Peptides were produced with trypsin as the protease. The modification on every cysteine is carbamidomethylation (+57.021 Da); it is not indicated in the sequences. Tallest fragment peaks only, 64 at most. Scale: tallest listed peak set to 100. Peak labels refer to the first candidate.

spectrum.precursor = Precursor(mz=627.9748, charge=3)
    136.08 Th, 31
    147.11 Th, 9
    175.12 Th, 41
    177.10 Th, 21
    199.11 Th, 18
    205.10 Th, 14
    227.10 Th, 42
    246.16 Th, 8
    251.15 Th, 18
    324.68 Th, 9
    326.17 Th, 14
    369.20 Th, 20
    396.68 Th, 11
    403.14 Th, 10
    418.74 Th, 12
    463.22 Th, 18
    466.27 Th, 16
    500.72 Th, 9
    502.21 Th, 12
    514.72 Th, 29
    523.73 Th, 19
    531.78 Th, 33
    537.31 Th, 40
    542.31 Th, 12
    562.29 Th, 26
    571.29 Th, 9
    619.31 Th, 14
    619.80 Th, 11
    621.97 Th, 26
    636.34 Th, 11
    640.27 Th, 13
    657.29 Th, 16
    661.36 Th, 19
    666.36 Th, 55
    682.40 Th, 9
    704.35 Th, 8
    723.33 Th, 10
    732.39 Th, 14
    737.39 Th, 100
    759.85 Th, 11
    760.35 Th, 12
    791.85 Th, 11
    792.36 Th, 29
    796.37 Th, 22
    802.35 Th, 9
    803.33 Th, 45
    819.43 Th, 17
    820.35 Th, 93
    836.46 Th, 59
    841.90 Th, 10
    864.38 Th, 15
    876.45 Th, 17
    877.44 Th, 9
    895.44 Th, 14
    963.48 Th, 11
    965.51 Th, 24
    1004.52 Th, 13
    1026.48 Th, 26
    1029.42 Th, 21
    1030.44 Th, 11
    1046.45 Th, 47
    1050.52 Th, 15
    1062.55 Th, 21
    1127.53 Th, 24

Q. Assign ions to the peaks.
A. 175.12: y1; 466.27: y3; 537.31: y4; 666.36: y5; 737.39: y6; 369.20: y6++; 836.46: y7; 418.74: y7++; 965.51: y8; 1062.55: y9; 531.78: y9++; 841.90: y14++; 877.44: y15++; 657.29: b6; 820.35: b7; 1046.45: b9; 523.73: b9++; 324.68: y5-H2O++; 819.43: y7-NH3; 640.27: b6-NH3; 802.35: b7-H2O; 803.33: b7-NH3; 1029.42: b9-NH3; 514.72: b9-H2O++; 792.36: a7; 621.97: prec-H2O+++; 199.11: int(PE-CO); 227.10: int(PE); 326.17: int(PEV); 136.08: Y immonium

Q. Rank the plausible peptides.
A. QADREGYPEVAEAYKR
Confidence: 0.99
Another precursor seems to contribute: KTMVCAGGYIR/2 at m/z 628.32, with 636.34: y6; 796.37: y7; 895.44: y8; 1026.48: y9; 1127.53: y10